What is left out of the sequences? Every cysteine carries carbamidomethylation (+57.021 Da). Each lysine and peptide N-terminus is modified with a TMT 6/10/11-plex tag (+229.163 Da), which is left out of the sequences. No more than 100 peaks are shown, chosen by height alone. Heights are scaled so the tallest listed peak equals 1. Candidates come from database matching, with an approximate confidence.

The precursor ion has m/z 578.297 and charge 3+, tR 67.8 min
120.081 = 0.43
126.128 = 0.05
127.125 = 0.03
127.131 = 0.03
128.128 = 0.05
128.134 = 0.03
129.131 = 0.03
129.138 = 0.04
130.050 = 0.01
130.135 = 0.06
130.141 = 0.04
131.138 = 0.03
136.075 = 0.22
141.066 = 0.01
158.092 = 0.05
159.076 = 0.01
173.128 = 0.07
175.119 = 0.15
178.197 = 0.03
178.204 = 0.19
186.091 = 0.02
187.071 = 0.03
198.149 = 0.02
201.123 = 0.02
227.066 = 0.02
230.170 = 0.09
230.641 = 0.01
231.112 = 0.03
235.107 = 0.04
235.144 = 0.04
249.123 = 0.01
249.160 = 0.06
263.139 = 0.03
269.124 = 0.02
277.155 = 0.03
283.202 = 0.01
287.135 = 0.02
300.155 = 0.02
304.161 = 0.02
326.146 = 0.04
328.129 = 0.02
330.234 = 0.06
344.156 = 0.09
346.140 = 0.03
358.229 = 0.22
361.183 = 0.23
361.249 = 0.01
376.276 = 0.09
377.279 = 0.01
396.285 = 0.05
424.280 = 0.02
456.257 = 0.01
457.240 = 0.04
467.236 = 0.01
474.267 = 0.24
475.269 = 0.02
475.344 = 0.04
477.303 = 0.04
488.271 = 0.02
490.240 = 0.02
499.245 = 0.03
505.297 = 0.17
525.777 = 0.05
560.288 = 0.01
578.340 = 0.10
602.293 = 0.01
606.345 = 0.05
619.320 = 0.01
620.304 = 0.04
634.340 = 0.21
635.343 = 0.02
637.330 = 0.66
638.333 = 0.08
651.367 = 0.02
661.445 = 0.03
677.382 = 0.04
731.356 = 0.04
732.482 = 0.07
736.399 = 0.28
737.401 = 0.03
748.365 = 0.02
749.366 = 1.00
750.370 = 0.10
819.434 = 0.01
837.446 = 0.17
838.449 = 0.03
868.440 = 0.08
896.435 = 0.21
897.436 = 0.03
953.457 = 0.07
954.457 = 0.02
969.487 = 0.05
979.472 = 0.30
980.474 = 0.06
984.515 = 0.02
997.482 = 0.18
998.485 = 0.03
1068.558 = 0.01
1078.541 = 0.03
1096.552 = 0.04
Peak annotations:
749.366 b4
637.330 y5
120.081 imm. F
979.472 b6-H2O
736.399 y6
474.267 y4
361.183 y3
358.229 b1
136.075 imm. Y
896.435 b5
634.340 b3
997.482 b6
505.297 b2
837.446 y7
175.119 y1
750.370 b4 iso1
230.170 intact tag
344.156 y3-NH3
638.333 y5 iso1
868.440 a5
173.128 int. TV-CO
249.160 int. YL-CO
130.135 reporter
980.474 b6-H2O iso1
330.234 a1
158.092 y1-NH3
969.487 a6
126.128 reporter
606.345 a3
128.128 reporter
457.240 y4-NH3
731.356 b4-H2O
129.138 reporter
235.144 int. VY-CO
620.304 y5-NH3
477.303 a2
1096.552 b7
130.141 reporter
129.131 reporter
127.131 reporter
187.071 int. GE
737.401 y6 iso1
1078.541 b7-H2O
277.155 int. YL
231.112 int. FT-H2O
838.449 y7 iso1
127.125 reporter
263.139 int. VY
998.485 b6 iso1
131.138 reporter
128.134 reporter
897.436 b5 iso1
201.123 int. TV
635.343 b3 iso1
984.515 y8
488.271 b2-NH3
475.269 y4 iso1
287.135 y2-NH3
300.155 int. LGE
304.161 y2
619.320 y5-H2O
456.257 y4-H2O
249.123 int. FT
159.076 int. GE-CO
819.434 y7-H2O
1068.558 a7
Sequence: QFEDFTVYLGER
Probability correct: 99%
Mods: only the fixed ones
Molecular formula: C77[13C]4H118N17[15N]O24
Theoretical neutral mass: 1731.8671 Da
Explained intensity: 84%
Backbone bonds with an ion: 11 of 11
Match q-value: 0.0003
Protein: Ceruloplasmin (Cp, Q61147)
Neutral mass: 1731.869 Da

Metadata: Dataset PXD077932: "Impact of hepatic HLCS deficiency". Species sampled: Mus musculus. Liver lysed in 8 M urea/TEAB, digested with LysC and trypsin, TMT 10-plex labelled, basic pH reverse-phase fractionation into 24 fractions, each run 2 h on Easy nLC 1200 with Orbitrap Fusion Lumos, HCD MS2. Recorded for this sample: run type: fraction series; material: liver; genotype: Hlcs floxed; time: 24 h fasted; tmt mix: eGFP-injected control and iCre-injected Hlcs liver knockout; fraction: 3. The digesting enzyme was trypsin. MS instrument: Orbitrap Fusion Lumos | fragmentation: HCD.